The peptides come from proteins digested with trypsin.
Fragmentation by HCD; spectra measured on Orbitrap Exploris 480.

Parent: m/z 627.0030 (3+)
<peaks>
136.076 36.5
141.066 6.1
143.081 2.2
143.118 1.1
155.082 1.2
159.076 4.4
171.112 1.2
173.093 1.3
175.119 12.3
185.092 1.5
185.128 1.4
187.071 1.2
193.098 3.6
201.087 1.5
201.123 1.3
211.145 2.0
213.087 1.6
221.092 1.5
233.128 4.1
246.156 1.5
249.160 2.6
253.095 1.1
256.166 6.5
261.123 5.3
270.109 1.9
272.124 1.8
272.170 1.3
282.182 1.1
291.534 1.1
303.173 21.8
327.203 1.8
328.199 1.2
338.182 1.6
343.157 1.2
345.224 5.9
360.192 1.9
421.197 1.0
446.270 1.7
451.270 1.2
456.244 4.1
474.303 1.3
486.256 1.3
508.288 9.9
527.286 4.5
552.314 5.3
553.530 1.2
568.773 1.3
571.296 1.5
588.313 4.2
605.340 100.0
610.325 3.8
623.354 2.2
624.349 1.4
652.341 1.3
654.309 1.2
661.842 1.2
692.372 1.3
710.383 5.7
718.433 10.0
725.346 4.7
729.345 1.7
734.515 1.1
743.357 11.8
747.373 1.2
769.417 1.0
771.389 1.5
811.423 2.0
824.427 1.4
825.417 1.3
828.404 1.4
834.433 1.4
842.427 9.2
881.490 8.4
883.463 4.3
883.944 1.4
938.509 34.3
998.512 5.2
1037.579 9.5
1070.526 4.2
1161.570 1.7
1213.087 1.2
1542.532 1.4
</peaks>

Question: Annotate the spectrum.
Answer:
136.076	immonium Y
143.081	b2
143.118	internal-VA-CO
155.082	internal-AT-H2O
171.112	internal-VA
173.093	internal-AT
175.119	y1
185.128	internal-AL
193.098	internal-GY-CO
201.087	internal-AE
211.145	internal-IP
221.092	internal-GY
233.128	internal-PY-CO
246.156	y2
256.166	b3
261.123	internal-PY
272.124	internal-AEA
303.173	y5++
327.203	b4
328.199	y3-NH3
345.224	y3
360.192	internal-PYV
456.244	b5
508.288	y4
527.286	b6
588.313	y5-NH3
605.340	y5
610.325	b7-H2O
725.346	b8-H2O
743.357	b8
842.427	b9
881.490	y7
938.509	y8
998.512	b11
1037.579	y9
1161.570	b12

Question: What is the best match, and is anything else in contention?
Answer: AALAEATDVVGYIPYVAR - 99%
Probably co-isolated: ADPDGYTVLLHHIGMATSATLYR [z=4] - b2 187.071, y2 338.182, y3 451.270, y4 552.314, y5 623.354, y6 710.383, y10 1070.526